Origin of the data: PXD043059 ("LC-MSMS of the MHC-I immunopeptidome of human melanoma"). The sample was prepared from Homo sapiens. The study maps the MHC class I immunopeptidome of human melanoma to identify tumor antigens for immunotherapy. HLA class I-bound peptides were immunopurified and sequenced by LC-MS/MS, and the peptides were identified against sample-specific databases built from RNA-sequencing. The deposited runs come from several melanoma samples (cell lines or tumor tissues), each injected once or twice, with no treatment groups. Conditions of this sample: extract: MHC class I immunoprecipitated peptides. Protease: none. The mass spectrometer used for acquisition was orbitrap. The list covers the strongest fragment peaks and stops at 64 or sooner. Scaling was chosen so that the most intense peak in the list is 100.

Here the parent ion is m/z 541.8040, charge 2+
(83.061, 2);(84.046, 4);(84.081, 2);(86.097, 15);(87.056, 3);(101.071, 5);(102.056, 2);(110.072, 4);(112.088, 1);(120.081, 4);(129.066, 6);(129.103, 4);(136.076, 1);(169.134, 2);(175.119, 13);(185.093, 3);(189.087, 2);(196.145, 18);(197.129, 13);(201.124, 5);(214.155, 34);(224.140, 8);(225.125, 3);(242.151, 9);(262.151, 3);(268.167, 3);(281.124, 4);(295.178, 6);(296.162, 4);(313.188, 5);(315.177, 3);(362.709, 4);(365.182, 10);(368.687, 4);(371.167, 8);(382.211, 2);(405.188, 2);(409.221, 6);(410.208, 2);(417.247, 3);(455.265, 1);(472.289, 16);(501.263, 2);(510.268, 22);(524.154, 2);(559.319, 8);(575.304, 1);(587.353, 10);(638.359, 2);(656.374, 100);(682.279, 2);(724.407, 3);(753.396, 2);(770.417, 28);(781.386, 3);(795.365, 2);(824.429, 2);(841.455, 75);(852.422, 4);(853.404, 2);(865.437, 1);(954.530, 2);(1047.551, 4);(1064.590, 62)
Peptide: QIANPSPISR
P(correct): 0.99
PTMs: none
Elemental formula: C46H79N15O15
Calculated monoisotopic mass: 1081.5880 Da
Precursor error: +5.0 ppm
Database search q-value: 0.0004
Species: Homo sapiens
Observed mass: 1081.593 Da
Residues the ladder does not order: P7-I8
Marked peaks: 175.119 [y1], 262.151 [y2], 472.289 [y4], 559.319 [y5], 656.374 [y6], 770.417 [y7], 841.455 [y8], 954.530 [y9], 242.151 [b2], 313.188 [b3], 455.265 [y4-NH3], 638.359 [y6-H2O], 753.396 [y7-NH3], 824.429 [y8-NH3], 224.140 [b2-H2O], 225.125 [b2-NH3], 295.178 [b3-H2O], 296.162 [b3-NH3], 409.221 [b4-H2O], 410.208 [b4-NH3], 101.071 [a1], 214.155 [a2], 185.093 [internal PS], 201.124 [internal IS], 84.046 [immonium Q-NH3], 86.097 [immonium L/I], 87.056 [immonium N], 112.088 [immonium R-NH3]